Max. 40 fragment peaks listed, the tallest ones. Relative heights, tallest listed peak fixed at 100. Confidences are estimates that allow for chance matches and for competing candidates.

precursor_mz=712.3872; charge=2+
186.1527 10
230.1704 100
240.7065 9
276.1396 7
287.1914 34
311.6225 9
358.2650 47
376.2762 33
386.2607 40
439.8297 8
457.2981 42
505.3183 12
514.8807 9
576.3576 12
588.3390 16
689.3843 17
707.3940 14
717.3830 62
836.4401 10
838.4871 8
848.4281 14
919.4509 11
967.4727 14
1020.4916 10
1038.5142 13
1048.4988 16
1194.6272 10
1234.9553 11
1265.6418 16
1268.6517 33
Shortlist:
* (+229.16)-GVAMEMAEK(+229.16) - 99%
Modified residues: a TMT 6/10/11-plex tag on the N-terminus and a TMT 6/10/11-plex tag on K9 | Share of listed intensity explained: 80% | Cleavages seen: 8 of 8 | Precursor neutral mass: 1422.760 Da | Peptide ends: one end was not made by the enzyme
Ion assignments: 230.1704 cleaved tag, 287.1914 b1, 358.2650 a2, 376.2762 y1, 386.2607 b2, 457.2981 b3, 505.3183 y2, 576.3576 y3, 588.3390 b4, 689.3843 y4-H2O, 707.3940 y4, 717.3830 b5, 836.4401 y5, 848.4281 b6, 919.4509 b7, 967.4727 y6, 1020.4916 y7-H2O, 1038.5142 y7, 1048.4988 b8

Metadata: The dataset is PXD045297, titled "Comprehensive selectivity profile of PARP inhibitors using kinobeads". Sample origin: Homo sapiens. Lysate mix (HEK293, K-562, placenta, HepG2) incubated with kinobeads and inhibitor dose series (30 uM start, 5-fold dilution); TMT labelled, no offline fractionation, Orbitrap LC-MS/MS. Conditions of this sample: material: lysate mix of HEK293, K-562, HepG2 cells and placenta; method: kinobeads pull-down, TMT labelled. For digestion, trypsin was used.